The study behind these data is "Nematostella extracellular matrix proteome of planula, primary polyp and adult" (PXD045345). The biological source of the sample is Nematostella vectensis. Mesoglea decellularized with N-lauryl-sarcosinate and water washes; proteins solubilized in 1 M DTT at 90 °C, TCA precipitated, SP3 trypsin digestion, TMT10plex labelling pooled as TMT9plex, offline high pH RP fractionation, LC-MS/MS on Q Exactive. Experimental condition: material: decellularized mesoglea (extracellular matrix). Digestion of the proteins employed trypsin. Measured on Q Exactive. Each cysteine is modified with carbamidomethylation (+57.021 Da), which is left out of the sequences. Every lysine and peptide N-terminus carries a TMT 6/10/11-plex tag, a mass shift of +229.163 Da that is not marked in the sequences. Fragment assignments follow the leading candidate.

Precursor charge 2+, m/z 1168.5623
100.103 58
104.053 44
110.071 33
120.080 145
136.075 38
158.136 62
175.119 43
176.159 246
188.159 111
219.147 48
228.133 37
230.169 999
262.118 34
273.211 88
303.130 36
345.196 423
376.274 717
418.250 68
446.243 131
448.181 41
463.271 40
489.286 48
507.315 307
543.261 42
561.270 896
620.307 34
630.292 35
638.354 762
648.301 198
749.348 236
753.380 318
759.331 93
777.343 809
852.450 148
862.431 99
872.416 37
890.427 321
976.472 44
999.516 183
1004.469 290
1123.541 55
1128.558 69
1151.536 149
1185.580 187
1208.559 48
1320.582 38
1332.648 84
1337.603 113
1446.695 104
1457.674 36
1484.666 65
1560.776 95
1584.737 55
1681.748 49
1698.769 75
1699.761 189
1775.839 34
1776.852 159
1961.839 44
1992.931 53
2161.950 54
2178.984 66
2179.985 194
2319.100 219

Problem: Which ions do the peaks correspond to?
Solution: 376.274 = y1, 507.315 = y2, 638.354 = y3, 753.380 = y4, 852.450 = y5, 999.516 = y6, 1128.558 = y7, 1185.580 = y8, 1332.648 = y9, 1446.695 = y10, 1775.839 = y13, 345.196 = b1, 446.243 = b2, 561.270 = b3, 648.301 = b4, 777.343 = b5, 890.427 = b6, 1004.469 = b7, 1151.536 = b8, 1208.559 = b9, 1337.603 = b10, 1484.666 = b11, 1698.769 = b13, 543.261 = b3-H2O, 630.292 = b4-H2O, 759.331 = b5-H2O, 872.416 = b6-H2O, 1320.582 = b10-NH3, 1681.748 = b13-NH3, 418.250 = a2, 620.307 = a4, 749.348 = a5, 862.431 = a6, 976.472 = a7, 1123.541 = a8, 228.133 = internal IN, 262.118 = internal NF, 448.181 = internal NFGE, 104.053 = immonium M, 120.080 = immonium F, 230.169 = tag ion

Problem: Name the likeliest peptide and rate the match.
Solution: DTDSEINFGEFVDMMK
Chance of being right: 99%

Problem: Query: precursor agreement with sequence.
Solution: Computed m/z 1168.5632, giving -0.7 ppm error.

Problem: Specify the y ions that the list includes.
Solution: y1, y2, y3, y4, y5, y6, y7, y8, y9, y10 and y13.

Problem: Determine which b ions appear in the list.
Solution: b1, b2, b3, b4, b5, b6, b7, b8, b9, b10, b11 and b13.